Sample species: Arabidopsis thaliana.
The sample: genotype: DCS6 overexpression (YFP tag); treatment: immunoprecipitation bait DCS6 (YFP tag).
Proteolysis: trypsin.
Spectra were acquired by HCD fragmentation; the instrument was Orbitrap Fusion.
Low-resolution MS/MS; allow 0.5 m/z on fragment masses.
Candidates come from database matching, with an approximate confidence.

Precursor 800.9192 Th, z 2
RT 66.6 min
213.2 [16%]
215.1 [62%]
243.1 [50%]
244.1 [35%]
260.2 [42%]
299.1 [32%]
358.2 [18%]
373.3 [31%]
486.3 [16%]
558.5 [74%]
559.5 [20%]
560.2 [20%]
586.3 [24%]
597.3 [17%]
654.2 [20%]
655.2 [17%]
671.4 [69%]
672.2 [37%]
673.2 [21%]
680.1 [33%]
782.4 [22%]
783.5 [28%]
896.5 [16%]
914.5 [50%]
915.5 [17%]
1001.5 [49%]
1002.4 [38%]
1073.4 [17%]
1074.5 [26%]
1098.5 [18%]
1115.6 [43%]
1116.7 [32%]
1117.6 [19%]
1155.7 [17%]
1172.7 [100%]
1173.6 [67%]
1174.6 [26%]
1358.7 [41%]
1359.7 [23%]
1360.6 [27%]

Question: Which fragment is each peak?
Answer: 215.1 = a2, 243.1 = b2, 260.2 = y2, 373.3 = y3, 486.3 = b4, 558.5 = y5 or y10^2, 671.4 = y6, 680.1 = y12^2, 782.4 = y7-NH3, 896.5 = y8-H2O, 914.5 = y8, 915.5 = y8 isotope, 1001.5 = y9, 1002.4 = y9 isotope, 1098.5 = y10-NH3, 1115.6 = y10, 1116.7 = y10 isotope, 1172.7 = y11, 1173.6 = y11 isotope, 1358.7 = y12, 1359.7 = y12 isotope

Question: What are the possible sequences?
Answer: LEWGNSDQLGQILK, 99%

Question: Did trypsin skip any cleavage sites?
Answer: Count: 0.

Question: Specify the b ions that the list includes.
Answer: b2 and b4.

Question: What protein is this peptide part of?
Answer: Methyltransferase family protein (At2g26810, F4IVK3), residues 144 to 157; the same sequence is also encoded elsewhere (other genes: 4).